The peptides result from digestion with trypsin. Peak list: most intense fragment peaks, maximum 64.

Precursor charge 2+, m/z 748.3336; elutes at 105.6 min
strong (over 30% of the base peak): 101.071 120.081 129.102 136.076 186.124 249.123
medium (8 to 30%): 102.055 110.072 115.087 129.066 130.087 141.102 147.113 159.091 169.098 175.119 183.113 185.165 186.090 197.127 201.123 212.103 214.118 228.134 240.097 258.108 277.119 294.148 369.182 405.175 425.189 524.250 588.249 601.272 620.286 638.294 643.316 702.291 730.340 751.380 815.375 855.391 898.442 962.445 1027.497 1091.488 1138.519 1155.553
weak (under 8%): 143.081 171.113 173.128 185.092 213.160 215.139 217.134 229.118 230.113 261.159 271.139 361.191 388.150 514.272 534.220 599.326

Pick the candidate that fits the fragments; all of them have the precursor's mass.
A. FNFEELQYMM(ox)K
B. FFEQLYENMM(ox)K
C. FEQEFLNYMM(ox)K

Best fit: C
The b and y ion matches total 4 for A, 4 for B and 11 for C.

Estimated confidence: 0.95
Fragment matches:
147.113 → y1
294.148 → y2
425.189 → y3
588.249 → y4
702.291 → y5
815.375 → y6
962.445 → y7
1091.488 → y8
277.119 → b2
405.175 → b3
534.220 → b4
129.102 → y1-H2O
130.087 → y1-NH3
361.191 → y3-CH4SO
524.250 → y4-CH4SO
638.294 → y5-CH4SO
751.380 → y6-CH4SO
898.442 → y7-CH4SO
1155.553 → y9-CH4SO
601.272 → y9-H2O 2+
388.150 → b3-NH3
249.123 → a2
228.134 → int LN
230.113 → int EQ-CO
240.097 → int EQ-H2O
258.108 → int EQ
261.159 → int FL
101.071 → imm. Q
102.055 → imm. E
120.081 → imm. F
136.076 → imm. Y